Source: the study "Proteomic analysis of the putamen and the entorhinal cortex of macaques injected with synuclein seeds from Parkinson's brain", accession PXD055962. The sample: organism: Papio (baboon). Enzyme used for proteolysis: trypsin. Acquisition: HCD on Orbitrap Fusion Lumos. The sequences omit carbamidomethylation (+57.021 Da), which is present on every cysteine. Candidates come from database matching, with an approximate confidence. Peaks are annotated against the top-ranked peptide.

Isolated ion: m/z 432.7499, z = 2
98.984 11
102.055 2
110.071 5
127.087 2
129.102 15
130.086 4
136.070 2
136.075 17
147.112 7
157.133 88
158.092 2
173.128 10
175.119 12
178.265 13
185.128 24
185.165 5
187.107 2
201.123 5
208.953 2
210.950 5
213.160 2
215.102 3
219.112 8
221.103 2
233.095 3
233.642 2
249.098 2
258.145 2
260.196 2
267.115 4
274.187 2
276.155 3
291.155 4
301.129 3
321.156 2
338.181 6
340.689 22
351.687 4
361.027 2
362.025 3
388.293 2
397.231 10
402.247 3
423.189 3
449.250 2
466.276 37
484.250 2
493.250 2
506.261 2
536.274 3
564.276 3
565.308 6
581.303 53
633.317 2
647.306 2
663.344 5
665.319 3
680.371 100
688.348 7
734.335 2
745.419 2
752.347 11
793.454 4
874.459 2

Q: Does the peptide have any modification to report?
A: None.

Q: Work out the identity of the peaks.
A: 175.119 = y1; 338.181 = y2; 466.276 = y3; 581.303 = y4; 291.155 = y4 2+; 680.371 = y5; 340.689 = y5 2+; 793.454 = y6; 397.231 = y6 2+; 185.128 = b2; 158.092 = y1-NH3; 321.156 = y2-NH3; 449.250 = y3-NH3; 564.276 = y4-NH3; 663.344 = y5-NH3; 157.133 = a2; 185.165 = int IV-CO; 187.107 = int VD-CO; 213.160 = int IV; 215.102 = int VD; 506.261 = int VDKY; 136.075 = immonium Y

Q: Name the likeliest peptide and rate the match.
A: AIVDKYR
Reliability: 99%
Close rivals: none found

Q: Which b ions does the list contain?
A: b2.

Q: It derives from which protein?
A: 2',3'-cyclic-nucleotide 3'-phosphodiesterase (CNP, A0A096P5R1, Papio anubis), residues 69 to 75.